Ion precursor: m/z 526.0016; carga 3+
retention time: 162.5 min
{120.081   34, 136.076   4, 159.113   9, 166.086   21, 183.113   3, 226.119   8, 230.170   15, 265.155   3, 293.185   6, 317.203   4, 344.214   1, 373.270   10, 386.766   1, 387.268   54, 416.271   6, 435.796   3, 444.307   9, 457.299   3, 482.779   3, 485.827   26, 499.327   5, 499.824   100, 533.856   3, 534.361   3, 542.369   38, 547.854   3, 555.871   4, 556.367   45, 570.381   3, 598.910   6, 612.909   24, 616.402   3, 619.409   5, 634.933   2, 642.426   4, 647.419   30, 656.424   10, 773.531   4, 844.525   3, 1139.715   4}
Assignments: {"120.081": "immonium F", "166.086": "y1", "226.119": "PQ internal", "230.170": "intact tag", "265.155": "y2", "317.203": "b1", "387.268": "b3++", "416.271": "b2", "435.796": "b4++", "499.824": "b5++", "547.854": "b6-NH3++", "556.367": "b6++", "612.909": "b7++", "647.419": "b8-H2O++", "656.424": "b8++", "773.531": "b3"}
Call: [+229.1629]-SVK[+229.1629]PQILSVF
Assignment confidence: secure
Modified residues: a TMT 6/10/11-plex tag on the N-terminus and a TMT 6/10/11-plex tag on K3; Chemical formula: C69[13C]8H128N14[15N]2O18; Theoretical neutral mass: 1574.9802 Da; Bonds covered: 9 of 9; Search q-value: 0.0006; Source protein: Importin subunit beta-1 (KPNB1, Q14974); Position in protein: 708-717; Species: Homo sapiens

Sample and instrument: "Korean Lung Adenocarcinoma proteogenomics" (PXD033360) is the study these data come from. Sample origin: Homo sapiens. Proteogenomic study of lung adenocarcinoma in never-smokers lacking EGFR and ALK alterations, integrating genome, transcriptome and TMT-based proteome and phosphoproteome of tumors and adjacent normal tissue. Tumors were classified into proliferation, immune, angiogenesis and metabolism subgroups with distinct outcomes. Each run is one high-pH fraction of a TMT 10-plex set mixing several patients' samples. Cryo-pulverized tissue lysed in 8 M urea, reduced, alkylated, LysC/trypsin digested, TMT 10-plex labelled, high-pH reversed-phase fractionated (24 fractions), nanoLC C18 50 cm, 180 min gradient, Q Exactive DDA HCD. Recorded for this sample: material: lung tissue; clinical group: never-smoker lung adenocarcinoma without EGFR or ALK alteration; extract: tryptic peptides, high-pH reversed-phase fraction, global proteome; fraction: 3. Peptides were generated by digestion with trypsin. Acquired on Q Exactive with HCD.